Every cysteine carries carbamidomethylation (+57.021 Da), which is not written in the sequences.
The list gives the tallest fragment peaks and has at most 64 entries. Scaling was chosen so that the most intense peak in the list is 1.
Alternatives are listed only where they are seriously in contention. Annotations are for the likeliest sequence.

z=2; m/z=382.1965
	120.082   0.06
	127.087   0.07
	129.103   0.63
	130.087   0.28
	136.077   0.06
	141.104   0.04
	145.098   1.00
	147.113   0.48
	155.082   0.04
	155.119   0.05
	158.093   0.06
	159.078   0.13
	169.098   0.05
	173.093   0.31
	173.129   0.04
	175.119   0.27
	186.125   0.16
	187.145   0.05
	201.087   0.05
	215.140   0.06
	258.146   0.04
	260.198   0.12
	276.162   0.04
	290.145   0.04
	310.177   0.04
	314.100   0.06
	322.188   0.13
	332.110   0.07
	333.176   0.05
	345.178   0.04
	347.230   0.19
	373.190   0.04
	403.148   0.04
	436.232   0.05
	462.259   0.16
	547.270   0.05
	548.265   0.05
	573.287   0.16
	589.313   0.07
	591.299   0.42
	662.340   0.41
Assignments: 145.098 a_2; 129.103 y_1-H2O; 147.113 y_1; 591.299 y_5; 662.340 y_6; 173.093 b_2; 130.087 y_1-NH3; 347.230 y_3; 573.287 y_5-H2O; 462.259 y_4; 260.198 y_2; 332.110 int. EDS; 314.100 int. EDS-H2O; 201.087 int. AE; 155.082 b_2-H2O; 403.148 int. AEDS; 373.190 precursor-H2O++
Peptide candidates:
1. TAEDSLK	secure
Modified residues: none; Precursor mass error: +3.3 ppm; Explained intensity: 72%; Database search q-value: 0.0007; Neutral mass: 762.378 Da

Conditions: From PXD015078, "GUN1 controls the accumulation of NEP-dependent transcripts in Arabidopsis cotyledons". The analysed material came from Arabidopsis thaliana. Soluble protein extracts from 6-day-old seedlings grown on plates with or without the plastid translation inhibitor lincomycin were analysed by DDA proteomics to find chloroplast transit peptide fragments. Wild type and gun1 mutants were compared; the runs here are wild type (Col-0) only. The peptides come from proteins digested with trypsin. What were the spectra measured on? Q Exactive.